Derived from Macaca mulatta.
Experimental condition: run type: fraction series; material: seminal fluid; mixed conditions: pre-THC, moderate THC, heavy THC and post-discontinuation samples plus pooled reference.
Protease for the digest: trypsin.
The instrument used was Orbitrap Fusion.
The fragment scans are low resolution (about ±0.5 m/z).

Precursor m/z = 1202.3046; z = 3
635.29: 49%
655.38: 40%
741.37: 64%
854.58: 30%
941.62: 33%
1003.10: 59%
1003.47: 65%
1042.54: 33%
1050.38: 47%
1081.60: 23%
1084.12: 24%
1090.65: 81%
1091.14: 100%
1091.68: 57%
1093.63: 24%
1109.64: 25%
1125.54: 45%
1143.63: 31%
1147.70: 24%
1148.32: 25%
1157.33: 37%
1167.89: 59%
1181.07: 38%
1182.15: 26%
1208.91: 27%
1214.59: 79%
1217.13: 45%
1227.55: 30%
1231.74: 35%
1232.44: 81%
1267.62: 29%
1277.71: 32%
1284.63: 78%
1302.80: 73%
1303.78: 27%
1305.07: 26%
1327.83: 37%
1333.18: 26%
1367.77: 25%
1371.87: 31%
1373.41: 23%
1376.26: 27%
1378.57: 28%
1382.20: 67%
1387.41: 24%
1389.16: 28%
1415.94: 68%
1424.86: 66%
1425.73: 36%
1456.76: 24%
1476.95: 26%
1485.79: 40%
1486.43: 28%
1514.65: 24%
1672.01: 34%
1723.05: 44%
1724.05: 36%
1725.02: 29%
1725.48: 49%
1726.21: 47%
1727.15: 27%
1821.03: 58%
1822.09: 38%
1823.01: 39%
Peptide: unidentified